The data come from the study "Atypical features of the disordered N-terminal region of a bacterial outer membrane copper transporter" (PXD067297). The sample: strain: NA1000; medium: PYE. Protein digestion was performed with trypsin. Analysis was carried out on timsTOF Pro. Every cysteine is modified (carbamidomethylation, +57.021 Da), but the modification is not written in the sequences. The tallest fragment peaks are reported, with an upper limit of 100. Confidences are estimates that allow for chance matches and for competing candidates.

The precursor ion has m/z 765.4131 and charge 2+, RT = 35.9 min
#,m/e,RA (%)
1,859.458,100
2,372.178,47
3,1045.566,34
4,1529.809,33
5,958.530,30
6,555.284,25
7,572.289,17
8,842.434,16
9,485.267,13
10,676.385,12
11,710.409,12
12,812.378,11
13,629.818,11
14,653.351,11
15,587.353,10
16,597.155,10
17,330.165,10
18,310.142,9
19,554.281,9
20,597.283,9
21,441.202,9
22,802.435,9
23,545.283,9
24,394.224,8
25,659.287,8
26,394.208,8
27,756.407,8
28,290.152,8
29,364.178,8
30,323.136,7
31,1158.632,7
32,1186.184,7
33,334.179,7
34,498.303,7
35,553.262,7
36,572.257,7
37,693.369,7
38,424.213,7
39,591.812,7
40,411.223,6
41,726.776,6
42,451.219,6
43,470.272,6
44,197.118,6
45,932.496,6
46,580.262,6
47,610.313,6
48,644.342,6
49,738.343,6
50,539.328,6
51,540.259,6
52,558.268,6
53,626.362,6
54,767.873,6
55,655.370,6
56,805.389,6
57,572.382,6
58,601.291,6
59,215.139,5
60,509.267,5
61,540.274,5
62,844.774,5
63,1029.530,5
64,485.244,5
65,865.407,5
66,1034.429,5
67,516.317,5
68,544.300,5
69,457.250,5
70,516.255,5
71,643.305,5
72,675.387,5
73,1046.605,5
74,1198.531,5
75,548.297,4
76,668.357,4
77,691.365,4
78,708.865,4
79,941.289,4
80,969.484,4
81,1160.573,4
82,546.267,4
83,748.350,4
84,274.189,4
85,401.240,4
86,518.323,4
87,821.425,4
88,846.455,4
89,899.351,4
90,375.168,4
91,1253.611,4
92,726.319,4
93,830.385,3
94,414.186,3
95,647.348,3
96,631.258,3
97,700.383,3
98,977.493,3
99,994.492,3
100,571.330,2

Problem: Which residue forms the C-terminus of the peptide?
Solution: R (arginine).

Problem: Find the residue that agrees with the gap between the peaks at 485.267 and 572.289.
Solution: Between the peaks lies a gap of 87.022, matching serine (S), for which the residue mass is 87.032.

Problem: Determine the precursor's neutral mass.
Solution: It comes to 1528.812 Da, via (m/z − 1.00728) × 2.

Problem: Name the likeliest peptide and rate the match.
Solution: LEELSVGQSAELVR [confident]

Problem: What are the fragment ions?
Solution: 215.139: a2; 274.189: y2; 330.165: int. ELS; 372.178: b3; 485.267: b4; 498.303: y4-H2O; 516.317: y4; 544.300: a5; 554.281: b5-H2O; 572.289: b5; 587.353: y5; 644.342: y12²⁺; 653.351: b6-H2O; 708.865: y13²⁺; 756.407: precursor-H2O²⁺; 802.435: y7; 842.434: y8-NH3; 859.458: y8; 958.530: y9; 1045.566: y10; 1158.632: y11; 1529.809: precursor

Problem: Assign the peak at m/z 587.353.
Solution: The identity of the m/z 587.353 peak is y5: the last 5 residues (AELVR), charge 1+.